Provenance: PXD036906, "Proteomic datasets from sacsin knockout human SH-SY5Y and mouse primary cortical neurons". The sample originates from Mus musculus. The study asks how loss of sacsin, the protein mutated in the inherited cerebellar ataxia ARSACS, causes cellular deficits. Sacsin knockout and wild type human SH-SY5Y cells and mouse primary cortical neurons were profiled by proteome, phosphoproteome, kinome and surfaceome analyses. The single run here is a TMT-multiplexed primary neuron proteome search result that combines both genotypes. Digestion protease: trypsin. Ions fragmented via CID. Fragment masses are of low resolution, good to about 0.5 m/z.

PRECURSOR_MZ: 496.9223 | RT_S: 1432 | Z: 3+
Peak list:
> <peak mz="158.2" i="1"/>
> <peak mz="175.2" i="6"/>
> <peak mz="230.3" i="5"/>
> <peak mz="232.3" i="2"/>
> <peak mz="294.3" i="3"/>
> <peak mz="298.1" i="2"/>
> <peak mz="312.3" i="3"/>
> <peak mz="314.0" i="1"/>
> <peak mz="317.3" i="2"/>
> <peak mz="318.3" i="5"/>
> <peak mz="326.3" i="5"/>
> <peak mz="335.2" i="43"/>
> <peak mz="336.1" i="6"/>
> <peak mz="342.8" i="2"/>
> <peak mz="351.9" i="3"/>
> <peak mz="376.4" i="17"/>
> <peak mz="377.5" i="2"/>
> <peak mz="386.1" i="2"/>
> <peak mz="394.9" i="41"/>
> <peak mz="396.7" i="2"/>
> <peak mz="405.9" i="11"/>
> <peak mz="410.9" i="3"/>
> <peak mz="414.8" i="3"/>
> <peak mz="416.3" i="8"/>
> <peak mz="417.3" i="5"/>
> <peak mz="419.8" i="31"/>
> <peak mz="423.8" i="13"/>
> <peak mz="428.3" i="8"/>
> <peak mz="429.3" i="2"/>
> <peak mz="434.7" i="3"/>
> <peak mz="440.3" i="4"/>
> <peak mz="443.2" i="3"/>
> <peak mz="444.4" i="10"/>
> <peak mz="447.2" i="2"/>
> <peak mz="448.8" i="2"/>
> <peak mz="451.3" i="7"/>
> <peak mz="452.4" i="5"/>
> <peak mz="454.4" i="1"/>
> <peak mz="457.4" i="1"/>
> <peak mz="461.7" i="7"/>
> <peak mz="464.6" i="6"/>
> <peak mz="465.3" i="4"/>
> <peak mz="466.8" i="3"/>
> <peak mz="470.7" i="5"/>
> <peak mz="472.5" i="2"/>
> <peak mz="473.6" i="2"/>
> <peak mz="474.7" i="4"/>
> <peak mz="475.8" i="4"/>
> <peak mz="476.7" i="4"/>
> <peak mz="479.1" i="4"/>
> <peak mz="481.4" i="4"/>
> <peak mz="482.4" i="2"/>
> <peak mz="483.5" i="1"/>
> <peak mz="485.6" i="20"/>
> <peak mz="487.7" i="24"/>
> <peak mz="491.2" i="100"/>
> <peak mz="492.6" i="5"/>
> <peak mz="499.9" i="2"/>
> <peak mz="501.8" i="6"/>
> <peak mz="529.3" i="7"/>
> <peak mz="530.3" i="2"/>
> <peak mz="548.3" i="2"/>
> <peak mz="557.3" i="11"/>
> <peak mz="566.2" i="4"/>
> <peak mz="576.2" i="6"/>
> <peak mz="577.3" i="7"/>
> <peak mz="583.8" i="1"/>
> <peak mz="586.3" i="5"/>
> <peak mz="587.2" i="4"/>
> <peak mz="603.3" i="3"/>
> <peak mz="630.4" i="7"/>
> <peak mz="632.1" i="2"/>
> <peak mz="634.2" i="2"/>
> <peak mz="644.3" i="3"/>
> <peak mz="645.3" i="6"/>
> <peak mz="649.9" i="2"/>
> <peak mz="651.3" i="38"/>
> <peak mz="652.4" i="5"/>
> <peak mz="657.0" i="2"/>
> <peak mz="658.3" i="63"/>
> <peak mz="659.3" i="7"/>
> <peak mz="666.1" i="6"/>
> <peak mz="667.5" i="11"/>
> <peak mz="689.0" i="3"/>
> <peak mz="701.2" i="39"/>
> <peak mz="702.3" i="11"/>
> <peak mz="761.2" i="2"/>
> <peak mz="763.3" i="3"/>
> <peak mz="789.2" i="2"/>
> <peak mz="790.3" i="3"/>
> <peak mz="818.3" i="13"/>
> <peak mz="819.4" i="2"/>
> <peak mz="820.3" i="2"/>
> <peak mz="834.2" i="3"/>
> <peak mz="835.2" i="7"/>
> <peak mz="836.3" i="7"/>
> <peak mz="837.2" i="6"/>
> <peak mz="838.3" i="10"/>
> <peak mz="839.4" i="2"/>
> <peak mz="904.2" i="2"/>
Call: [TMT6plex]-GAEVDHC[Carbamidomethyl]DK[TMT6plex] (99%)
Elemental formula: C56[13C]8H103N15[15N]2O21S
Precursor error: +0.4 ppm
Explained intensity: 32%
Bond coverage: 6 of 8
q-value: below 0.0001
Protein match: Ankyrin repeat domain 50 (Ankrd50, F7BE84)
Location: 701-709
Precursor neutral mass: 1487.745 Da
What each peak is: 376.4 = y1, 651.3 = y3, 394.9 = y4^2, 335.2 = y6^3, 566.2 = y7^2, 586.3 = b4, 701.2 = b5, 838.3 = b6, 419.8 = b6^2, 557.3 = b8^2 or y7-H2O^2, 377.5 = y1 M+1, 652.4 = y3 M+1, 702.3 = b5 M+1, 839.4 = b6 M+1